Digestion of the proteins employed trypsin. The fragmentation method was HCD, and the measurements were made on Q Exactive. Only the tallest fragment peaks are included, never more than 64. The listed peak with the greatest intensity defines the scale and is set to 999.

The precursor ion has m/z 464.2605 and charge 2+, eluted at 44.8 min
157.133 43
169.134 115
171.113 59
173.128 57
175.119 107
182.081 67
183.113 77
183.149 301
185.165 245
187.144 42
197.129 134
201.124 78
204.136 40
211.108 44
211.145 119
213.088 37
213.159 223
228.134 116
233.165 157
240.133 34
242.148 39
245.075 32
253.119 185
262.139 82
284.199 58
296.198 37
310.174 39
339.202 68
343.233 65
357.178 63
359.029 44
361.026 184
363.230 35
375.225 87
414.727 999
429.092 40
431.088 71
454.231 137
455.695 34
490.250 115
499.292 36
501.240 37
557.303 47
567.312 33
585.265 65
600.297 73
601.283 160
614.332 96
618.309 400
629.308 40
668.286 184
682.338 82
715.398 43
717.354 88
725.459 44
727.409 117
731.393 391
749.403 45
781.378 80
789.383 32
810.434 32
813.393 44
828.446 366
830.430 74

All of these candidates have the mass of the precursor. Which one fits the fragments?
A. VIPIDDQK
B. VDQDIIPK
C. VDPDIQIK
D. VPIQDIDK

Candidate D. Looking at matched b and y ions, we get 5 for A, 2 for B, 2 for C and 8 for D.

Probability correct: 0.99
Assigned peaks: 169.134 a2 | 183.149 int PI-CO | 197.129 b2 | 211.145 int PI | 242.148 int IQ | 262.139 y2 | 339.202 int PIQ | 357.178 int IQD | 375.225 y3 | 414.727 y7(2+) | 454.231 int PIQD | 490.250 y4 | 567.312 int PIQDI | 600.297 y5-H2O | 601.283 y5-NH3 | 618.309 y5 | 682.338 int PIQDID | 731.393 y6 | 810.434 y7-H2O | 828.446 y7